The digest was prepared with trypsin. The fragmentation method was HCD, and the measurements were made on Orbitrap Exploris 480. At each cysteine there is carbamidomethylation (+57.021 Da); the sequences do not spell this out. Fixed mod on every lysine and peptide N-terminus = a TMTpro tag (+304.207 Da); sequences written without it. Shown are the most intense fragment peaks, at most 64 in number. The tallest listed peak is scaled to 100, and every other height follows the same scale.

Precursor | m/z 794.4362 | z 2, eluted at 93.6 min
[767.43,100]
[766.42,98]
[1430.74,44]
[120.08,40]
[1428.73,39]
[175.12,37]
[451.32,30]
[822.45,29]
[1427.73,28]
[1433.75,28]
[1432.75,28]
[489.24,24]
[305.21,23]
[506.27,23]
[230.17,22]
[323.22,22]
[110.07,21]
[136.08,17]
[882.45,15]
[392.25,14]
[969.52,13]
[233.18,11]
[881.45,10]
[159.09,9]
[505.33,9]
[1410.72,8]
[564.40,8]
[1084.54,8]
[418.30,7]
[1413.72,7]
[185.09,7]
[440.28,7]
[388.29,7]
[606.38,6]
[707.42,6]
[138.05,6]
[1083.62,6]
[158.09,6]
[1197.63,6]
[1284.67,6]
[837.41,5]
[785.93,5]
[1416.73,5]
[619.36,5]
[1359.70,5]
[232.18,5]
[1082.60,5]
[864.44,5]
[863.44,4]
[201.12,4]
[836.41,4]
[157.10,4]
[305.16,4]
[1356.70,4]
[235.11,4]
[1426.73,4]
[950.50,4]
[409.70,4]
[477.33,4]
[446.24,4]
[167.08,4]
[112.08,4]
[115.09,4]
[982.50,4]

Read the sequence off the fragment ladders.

The uncharged mass of the precursor at m/z 794.4362 (2+) is 1586.858 Da.

y series, read from the C-terminus, beginning at water plus a proton (19.018):
y1 175.12: +156.10 = R
y? 506.27: +331.15 = unidentified residues
y? 619.36: +113.09 = L/I
y? 766.42: +147.06 = F
y? 881.45: +115.03 = D
y? 982.50: +101.05 = T
How far from the last y ion to MH+? 605.37 = unidentified residues

b fragments, read from the N-terminus, starting with one proton (1.007):
b1 392.25: +391.24 = S with the terminal +304.21
b2 505.33: +113.08 = L/I
b3 606.38: +101.05 = T
b4 707.42: +101.04 = T
b5 822.45: +115.03 = D
b6 969.52: +147.07 = F
b7 1082.60: +113.08 = L/I

Sequence with mass gaps: SLTTDFL(331.15 Da)R. Read L as L or I.

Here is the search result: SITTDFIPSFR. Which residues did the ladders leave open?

The gap of 331.15 is PSF, calculated 331.153.
Peptide mass: 1586.863 Da (calculated).

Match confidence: near certain, 99%
Peaks accounted for: 120.08 is F immonium; 158.09 is y1-NH3; 175.12 is y1; 305.16 is y2-NH3; 305.21 is intact tag; 392.25 is b1; 477.33 is a2; 489.24 is y4-NH3; 505.33 is b2; 506.27 is y4; 606.38 is b3; 619.36 is y5; 707.42 is b4; 766.42 is y6; 822.45 is b5; 863.44 is y7-H2O; 864.44 is y7-H2O isotope; 881.45 is y7; 969.52 is b6; 982.50 is y8; 1082.60 is b7